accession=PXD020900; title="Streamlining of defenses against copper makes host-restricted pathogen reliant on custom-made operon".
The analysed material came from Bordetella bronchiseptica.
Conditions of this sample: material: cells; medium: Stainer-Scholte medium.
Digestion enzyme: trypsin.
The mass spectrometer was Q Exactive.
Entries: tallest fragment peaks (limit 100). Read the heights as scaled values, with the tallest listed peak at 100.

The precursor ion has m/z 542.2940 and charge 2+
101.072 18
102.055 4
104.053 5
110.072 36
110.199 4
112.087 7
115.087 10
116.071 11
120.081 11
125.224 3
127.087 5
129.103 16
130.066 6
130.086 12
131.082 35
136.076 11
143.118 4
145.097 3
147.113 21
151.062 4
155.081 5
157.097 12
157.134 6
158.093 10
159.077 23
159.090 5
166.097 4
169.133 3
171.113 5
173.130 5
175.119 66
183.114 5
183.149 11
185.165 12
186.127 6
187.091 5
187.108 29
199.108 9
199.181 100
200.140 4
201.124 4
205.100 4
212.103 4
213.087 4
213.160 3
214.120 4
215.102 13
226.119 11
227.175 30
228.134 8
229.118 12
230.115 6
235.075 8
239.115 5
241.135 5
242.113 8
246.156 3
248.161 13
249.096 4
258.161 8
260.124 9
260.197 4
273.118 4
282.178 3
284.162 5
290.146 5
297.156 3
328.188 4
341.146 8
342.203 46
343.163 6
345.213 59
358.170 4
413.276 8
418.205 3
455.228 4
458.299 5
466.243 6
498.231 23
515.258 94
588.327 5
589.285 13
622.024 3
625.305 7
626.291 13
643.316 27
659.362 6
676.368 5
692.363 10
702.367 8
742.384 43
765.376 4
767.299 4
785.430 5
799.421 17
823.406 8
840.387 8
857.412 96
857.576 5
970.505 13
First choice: LLDVQPQDR (prob. 0.99)
PTMs: none
Elemental formula: C46H78N14O16
Monoisotopic mass: 1082.5720 Da
Precursor mass error: +1.3 ppm
Backbone bonds with an ion: 8 of 8
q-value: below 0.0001
Protein: 23S rRNA (uracil(1939)-C(5))-methyltransferase RlmD (rlmD, Q7WI42)
Organism: Bordetella bronchiseptica
Order taken from the database: none
Fragment annotation: y1 = 175.12 | y2 = 290.15 | y3 = 418.21 | y4 = 515.26 | y5 = 643.32 | y6 = 742.38 | y7 = 857.41 | y8 = 970.51 | b2 = 227.18 | b3 = 342.20 | y1-NH3 = 158.09 | y2-NH3 = 273.12 | y4-NH3 = 498.23 | y5-H2O = 625.31 | y5-NH3 = 626.29 | y7-NH3 = 840.39 | a2 = 199.18 | int DV-CO = 187.11 | int VQ-CO = 200.14 | int LD-CO = 201.12 | int DV = 215.10 | int QP = 226.12 | int VQ = 228.13 | int LD = 229.12 | int LDV = 328.19 | int PQD = 341.15 | int DVQ = 343.16 | imm(Q) = 101.07 | imm(R-NH3) = 112.09
Probably mixed in: SATMSM[Oxidation]IPTK, charge 2, m/z 541.77; its peaks: y1 = 147.11 | b2 = 159.08 | y2 = 248.16 | b3 = 260.12 | y3 = 345.21 | y4 = 458.30 | y6 = 692.36 | y7 = 823.41